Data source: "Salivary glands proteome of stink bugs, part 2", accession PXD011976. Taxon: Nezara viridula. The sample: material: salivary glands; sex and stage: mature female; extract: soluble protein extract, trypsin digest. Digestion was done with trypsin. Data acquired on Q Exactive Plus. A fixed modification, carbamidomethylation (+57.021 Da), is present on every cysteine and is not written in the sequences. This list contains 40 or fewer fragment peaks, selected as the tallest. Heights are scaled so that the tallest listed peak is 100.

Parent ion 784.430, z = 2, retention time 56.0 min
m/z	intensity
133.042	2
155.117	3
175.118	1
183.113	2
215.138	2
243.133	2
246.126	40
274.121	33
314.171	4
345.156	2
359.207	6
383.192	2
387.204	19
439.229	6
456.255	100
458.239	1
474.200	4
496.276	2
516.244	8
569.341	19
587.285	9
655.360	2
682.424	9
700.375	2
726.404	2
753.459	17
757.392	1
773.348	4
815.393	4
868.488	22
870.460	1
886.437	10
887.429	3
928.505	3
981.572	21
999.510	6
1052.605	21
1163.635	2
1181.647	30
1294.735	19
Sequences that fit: {"CLIEALDAILPPSR": "99%"}
Elemental formula: C69H118N18O21S | Monoisotopic mass: 1566.8440 Da | Measured neutral mass: 1566.845 Da | Residues whose order the peaks leave open: C1-L2, P12-S13
Fragment assignments: 456.26 = y4; 246.13 = a2; 274.12 = b2; 1181.65 = y11; 868.49 = y8; 981.57 = y9; 1052.61 = y10; 387.20 = b3; 1294.74 = y12; 569.34 = y5; 753.46 = y7; 886.44 = b8; 587.29 = b5; 682.42 = y6; 516.24 = b4; 999.51 = b9; 359.21 = y3; 439.23 = y4-NH3; 815.39 = b7; 314.17 = int(IEA); 133.04 = a1; 700.38 = b6; 243.13 = int(IE); 215.14 = int(IE-CO); 1163.64 = y11-H2O; 175.12 = y1